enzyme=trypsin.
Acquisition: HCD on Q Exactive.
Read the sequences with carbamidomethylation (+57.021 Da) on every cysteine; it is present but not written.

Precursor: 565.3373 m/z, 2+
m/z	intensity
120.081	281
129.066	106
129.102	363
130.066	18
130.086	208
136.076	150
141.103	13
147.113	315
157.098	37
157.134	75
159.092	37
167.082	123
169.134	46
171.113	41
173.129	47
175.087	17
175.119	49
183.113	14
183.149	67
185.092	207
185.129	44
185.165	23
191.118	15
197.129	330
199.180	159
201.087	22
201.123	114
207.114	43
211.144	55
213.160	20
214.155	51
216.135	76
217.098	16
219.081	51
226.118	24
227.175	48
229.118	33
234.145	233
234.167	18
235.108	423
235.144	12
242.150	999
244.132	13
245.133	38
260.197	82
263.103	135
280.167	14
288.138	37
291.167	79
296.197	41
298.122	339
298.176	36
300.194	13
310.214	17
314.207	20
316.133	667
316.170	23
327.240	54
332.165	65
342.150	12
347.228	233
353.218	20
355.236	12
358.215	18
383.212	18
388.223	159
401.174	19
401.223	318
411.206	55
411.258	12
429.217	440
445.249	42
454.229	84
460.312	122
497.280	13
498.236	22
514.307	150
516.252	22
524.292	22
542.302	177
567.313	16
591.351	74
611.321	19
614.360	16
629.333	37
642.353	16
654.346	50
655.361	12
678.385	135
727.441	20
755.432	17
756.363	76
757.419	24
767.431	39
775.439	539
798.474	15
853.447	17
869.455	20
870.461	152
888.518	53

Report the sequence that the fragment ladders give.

The neutral mass is 1128.660 Da for the 2+ precursor at m/z 565.3373.

Reading the y ions from the C-terminus, with water plus a proton (19.018) as the start:
y1 147.113: +128.095 = K
y2 234.145: +87.032 = S
y3 347.228: +113.083 = L/I
y4 460.312: +113.084 = L/I
y5 591.351: +131.039 = M
y6 678.385: +87.034 = S
y7 775.439: +97.054 = P
y8 888.518: +113.079 = L/I
Between the last y ion and the whole peptide (MH+): 241.15 = a gap consistent with L/I + Q

b ladder, read from the N-terminal end, beginning with a proton (1.007):
b? 129.066: +128.059 = a gap consistent with Q, or A + G
b? 242.150: +113.084 = L/I
b? 355.236: +113.086 = L/I

Partial sequence: <128.059>LLPSMLLSK. Read L as L or I.

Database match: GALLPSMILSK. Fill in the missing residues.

GA accounts for the 128.059 gap (calc. 128.059).
The peptide's calculated mass is 1128.658 Da.

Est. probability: 0.99
Fragment annotation:
b2	129.07
y1-18	129.10
y1-17	130.09
y1	147.11
a3	214.16
y2-18	216.14
y2	234.15
b3	242.15
internal-LPS-18	280.17
internal-ILS-18	296.20
internal-PSM-18	298.12
internal-LPS	298.18
internal-ILS	314.21
internal-PSM	316.13
a4	327.24
internal-SMI	332.17
y3	347.23
b4	355.24
internal-MIL	358.22
y7^2+	388.22
internal-LLPS	411.26
internal-LPSM	429.22
internal-SMIL	445.25
y4	460.31
internal-PSMIL	542.30
y5	591.35
internal-PSMILS	629.33
y6	678.39
y7	775.44
y8	888.52
Looks chimeric with: DFVLSLYGSK, charge 2, m/z 564.80; its peaks: b2 263.10, y3 291.17, y4 454.23, y5 567.31, y6 654.35, y7 767.43